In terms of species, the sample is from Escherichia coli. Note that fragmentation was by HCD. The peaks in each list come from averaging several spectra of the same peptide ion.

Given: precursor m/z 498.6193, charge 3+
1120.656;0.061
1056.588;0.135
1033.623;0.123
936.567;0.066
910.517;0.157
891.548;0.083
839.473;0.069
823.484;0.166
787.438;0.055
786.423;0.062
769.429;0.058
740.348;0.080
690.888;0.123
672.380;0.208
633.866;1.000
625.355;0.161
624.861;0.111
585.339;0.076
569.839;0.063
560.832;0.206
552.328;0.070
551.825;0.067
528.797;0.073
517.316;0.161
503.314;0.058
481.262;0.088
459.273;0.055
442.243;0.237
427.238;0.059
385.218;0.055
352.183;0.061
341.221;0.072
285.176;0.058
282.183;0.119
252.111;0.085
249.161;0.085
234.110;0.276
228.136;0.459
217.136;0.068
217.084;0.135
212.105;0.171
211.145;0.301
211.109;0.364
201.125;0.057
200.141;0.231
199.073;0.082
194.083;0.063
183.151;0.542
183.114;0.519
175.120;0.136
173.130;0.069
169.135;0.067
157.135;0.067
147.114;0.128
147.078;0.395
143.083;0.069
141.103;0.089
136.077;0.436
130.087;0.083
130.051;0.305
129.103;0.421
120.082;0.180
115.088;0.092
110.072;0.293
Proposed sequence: LNPLALRKPDAASQ (90%)
Modified residues: none
Monoisotopic mass: 1492.8362 Da
Backbone bonds with an ion: 6 of 13
Organism: Escherichia coli
Residues the ladder does not order: A5-A12
Peak assignments: 633.866 y12++; 228.136 b2; 147.078 y1; 211.109 b2-NH3; 130.051 y1-NH3; 234.110 y2; 200.141 a2; 625.355 y12-NH3++; 217.084 y2-NH3; 1056.588 y10; 690.888 y13++; 282.183 int(PLA); 624.861 y12-H2O++; 585.339 y11++; 528.797 y10++